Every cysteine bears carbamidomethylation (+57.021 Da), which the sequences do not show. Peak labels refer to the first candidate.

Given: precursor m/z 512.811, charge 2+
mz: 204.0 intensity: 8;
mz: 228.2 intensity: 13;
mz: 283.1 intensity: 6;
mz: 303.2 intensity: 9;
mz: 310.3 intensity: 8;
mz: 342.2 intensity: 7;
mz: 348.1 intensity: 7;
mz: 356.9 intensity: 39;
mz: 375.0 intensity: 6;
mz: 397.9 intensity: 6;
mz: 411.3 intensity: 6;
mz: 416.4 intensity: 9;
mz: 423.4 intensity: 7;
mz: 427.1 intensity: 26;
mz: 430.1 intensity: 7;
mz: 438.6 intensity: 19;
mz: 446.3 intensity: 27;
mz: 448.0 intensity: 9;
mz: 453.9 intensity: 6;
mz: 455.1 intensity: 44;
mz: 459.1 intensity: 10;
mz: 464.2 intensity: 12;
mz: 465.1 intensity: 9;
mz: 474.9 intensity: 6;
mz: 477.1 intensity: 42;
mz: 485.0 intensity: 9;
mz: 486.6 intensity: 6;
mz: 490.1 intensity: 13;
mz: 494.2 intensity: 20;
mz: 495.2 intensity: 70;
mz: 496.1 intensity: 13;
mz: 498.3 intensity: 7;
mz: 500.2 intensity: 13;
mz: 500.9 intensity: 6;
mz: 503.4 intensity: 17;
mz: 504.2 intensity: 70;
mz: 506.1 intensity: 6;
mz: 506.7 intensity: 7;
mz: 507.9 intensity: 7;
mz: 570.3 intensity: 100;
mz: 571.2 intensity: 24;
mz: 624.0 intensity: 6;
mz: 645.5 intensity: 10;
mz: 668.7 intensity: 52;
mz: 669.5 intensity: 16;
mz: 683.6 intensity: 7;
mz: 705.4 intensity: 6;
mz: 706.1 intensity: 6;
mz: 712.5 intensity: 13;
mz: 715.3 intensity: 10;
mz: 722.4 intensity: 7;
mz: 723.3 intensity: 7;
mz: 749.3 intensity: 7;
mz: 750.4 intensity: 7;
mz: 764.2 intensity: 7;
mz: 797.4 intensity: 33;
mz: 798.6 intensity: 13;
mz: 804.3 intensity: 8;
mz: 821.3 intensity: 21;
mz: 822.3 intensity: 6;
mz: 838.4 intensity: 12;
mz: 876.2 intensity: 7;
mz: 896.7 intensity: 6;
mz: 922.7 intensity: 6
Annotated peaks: {"y(2) +GK": 204.0, "y(3) +V": 303.2, "y(4) +L": 416.4, "y(6) +PG": 570.3, "y(7) +L": 683.6, "y(8) +N": 797.4, "b(2) +LN": 228.2, "b(3) +N": 342.2, "b(4) +L": 455.1, "b(7) +PGL": 722.4, "b(8) +V": 821.3, "b(7)-NH3": 705.4, "b(8)-NH3": 804.3, "a(4)": 427.1, "prec-H2O++": 504.2, "y(6) isotope": 571.2, "y(8) isotope": 798.6, "b(8) isotope": 822.3}
Match: LNNLPGLVGK
Posterior probability: 99%
Theoretical neutral mass: 1023.6077 Da
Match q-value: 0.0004
Precursor neutral mass: 1023.607 Da
Stretches of unproven order: L1-N2, P5-G6, G9-K10

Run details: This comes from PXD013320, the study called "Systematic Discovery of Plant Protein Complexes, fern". Derived from Ceratopteris richardii. Recorded for this sample: run type: fraction series; material: frond extract; extract: native extract, size exclusion chromatography. The sample was digested using trypsin. The data come from Orbitrap Fusion. Expect fragment mass errors of up to 0.5 m/z.